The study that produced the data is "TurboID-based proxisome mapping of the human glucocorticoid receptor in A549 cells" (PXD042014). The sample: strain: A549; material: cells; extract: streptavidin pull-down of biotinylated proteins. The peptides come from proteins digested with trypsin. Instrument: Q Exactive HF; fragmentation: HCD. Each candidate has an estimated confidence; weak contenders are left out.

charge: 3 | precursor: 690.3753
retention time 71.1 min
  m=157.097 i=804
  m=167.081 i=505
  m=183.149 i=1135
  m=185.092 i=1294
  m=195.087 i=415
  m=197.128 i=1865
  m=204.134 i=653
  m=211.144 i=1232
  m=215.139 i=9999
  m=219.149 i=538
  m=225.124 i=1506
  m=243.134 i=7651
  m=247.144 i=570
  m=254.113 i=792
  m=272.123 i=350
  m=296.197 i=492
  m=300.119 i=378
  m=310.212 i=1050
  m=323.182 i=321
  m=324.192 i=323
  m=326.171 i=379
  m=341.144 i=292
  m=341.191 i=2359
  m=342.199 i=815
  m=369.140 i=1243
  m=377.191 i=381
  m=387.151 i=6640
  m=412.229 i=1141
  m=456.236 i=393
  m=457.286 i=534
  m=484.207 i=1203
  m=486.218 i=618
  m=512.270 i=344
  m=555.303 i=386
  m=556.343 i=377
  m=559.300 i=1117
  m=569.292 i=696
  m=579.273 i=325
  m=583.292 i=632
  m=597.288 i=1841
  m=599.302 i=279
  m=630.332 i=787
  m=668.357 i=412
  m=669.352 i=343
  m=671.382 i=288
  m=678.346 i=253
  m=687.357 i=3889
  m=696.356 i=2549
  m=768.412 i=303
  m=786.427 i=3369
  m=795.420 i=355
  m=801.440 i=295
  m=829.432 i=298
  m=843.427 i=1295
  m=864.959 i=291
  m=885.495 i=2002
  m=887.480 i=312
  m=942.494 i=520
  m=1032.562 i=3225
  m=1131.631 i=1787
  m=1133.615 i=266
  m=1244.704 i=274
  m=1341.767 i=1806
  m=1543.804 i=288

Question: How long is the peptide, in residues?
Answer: Peptide length = 20 residues.

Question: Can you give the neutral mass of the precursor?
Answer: The expression (m/z − 1.00728) × 3 evaluates to 2068.104 Da.

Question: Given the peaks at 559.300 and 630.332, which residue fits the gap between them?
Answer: For a gap of 71.032, the match is alanine (A), with residue mass 71.037.

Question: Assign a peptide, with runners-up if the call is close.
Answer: ELVPSSDPIVFVVGAFAHGK, probability 0.99

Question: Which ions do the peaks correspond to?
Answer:
mz,ion
157.097,VG internal
167.081,PS-H2O internal
183.149,PI-CO internal
185.092,PS internal
195.087,HG internal
197.128,VP internal
204.134,y(2)
211.144,PI internal
215.139,a(2)
219.149,VF-CO internal
225.124,b(2)-H2O
243.134,b(2)
247.144,VF internal
254.113,PSS-H2O internal
272.123,PSS internal
300.119,SDP internal
310.212,LVP internal
323.182,y(3)-H2O
324.192,b(3)-H2O
326.171,DPI internal
341.191,y(3)
342.199,b(3)
387.151,PSSD internal
412.229,y(4)
484.207,PSSDP internal
559.300,y(5)
597.288,PSSDPI internal
630.332,y(6)
671.382,y(13)^2+
687.357,y(7)
786.427,y(8)
885.495,y(9)
1032.562,y(10)
1131.631,y(11)
1244.704,y(12)
1341.767,y(13)
1543.804,y(15)

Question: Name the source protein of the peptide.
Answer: Ribosomal RNA small subunit methyltransferase NEP1 (EMG1, Q92979), residues 188 to 207.

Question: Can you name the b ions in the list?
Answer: b2 and b3.